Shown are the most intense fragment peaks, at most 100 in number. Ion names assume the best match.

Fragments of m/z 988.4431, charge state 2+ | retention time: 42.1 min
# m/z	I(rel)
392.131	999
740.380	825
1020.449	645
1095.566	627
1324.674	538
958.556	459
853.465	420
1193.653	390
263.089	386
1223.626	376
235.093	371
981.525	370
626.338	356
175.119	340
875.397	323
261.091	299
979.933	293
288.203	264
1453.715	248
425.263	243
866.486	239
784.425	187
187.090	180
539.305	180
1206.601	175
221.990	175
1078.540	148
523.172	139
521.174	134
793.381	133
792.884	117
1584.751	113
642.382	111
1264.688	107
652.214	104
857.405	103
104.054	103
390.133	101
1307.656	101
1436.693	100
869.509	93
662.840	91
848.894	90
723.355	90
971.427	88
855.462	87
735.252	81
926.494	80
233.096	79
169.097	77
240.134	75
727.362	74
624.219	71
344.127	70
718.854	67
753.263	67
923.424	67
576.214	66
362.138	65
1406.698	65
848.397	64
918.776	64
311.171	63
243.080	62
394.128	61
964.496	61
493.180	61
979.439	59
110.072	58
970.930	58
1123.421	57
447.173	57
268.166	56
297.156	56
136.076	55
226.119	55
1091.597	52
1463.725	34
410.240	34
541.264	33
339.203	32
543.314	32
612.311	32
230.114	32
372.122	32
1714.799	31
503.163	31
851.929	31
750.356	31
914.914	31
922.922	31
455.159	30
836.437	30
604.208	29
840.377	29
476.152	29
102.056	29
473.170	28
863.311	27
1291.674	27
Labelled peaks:
y1: 175.12
y2: 288.20
y3: 425.26
y4: 539.31
y5: 626.34
y6: 740.38
y7: 853.47
y8: 981.53
y9: 1095.57
y10: 1223.63
y10 2+: 612.31
y11: 1324.67
y11 2+: 662.84
y12: 1453.72
y12 2+: 727.36
y13: 1584.75
y13 2+: 792.88
y14 2+: 857.41
y15 2+: 922.92
b2: 263.09
b3: 392.13
b4: 523.17
b5: 652.21
b6: 753.26
b9: 1123.42
y6-NH3: 723.36
y7-NH3: 836.44
y8-NH3: 964.50
y9-NH3: 1078.54
y10-NH3: 1206.60
y11-NH3: 1307.66
y12-NH3: 1436.69
y12-NH3 2+: 718.85
y14-H2O 2+: 848.40
y14-NH3 2+: 848.89
b6-H2O: 735.25
b7-H2O: 863.31
a2: 235.09
a5: 624.22
precursor-H2O 2+: 979.44
precursor-NH3 2+: 979.93
TQ internal: 230.11
ME-CO internal: 233.10
ME-H2O internal: 243.08
ME internal: 261.09
MET-H2O internal: 344.13
MET internal: 362.14
EME-H2O internal: 372.12
EME internal: 390.13
MEME internal: 521.17
imm(E): 102.06
imm(M): 104.05
imm(H): 110.07
y13 2+ iso1: 793.38
y15 2+ iso1: 923.42
Leading candidate: MMEMETQNQINSNHLR
Reliability: 99%
Modifications: none
Chemical formula: C78H130N26O28S3
Explained intensity: 69%
Backbone bonds with an ion: 15 of 15
Protein match: Ecotropic viral integration site 5 protein homolog (EVI5, O60447)
Precursor neutral mass: 1974.872 Da

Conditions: The sample was sourced from Homo sapiens. The enzyme used for digestion was trypsin. The fragments were produced by HCD.